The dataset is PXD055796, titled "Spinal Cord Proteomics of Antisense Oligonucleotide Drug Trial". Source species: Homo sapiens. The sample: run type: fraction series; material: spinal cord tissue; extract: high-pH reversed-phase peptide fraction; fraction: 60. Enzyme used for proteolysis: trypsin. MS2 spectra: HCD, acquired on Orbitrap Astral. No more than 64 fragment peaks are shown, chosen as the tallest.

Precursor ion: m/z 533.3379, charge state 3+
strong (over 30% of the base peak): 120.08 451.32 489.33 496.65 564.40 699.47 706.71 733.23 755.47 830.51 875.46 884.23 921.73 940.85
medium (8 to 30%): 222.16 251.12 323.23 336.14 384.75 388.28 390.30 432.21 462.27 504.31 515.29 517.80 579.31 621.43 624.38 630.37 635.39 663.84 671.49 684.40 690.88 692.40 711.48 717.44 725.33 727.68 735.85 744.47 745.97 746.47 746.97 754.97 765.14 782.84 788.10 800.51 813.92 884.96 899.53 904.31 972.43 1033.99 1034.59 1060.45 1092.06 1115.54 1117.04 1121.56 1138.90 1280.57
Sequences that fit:
* [TMTpro]-LAPIMFGIK[TMTpro]: 0.99
Elemental formula: C64[13C]14H130N12[15N]4O16S; Calculated mass: 1596.9923 Da; Precursor mass error: -0.2 ppm; Cleavages seen: 6 of 8; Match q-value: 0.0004; Protein match: Bifunctional UDP-N-acetylglucosamine 2-epimerase/N-acetylmannosamine kinase (GNE, Q9Y223); Position in protein: 25-33
Matched peaks: 120.08 -> F immonium, 336.14 -> int(MFG), 384.75 -> y4²⁺, 390.30 -> a1, 451.32 -> y1, 489.33 -> b2, 564.40 -> y2, 621.43 -> y3, 699.47 -> b4, 830.51 -> b5, 899.53 -> y5, 1034.59 -> b7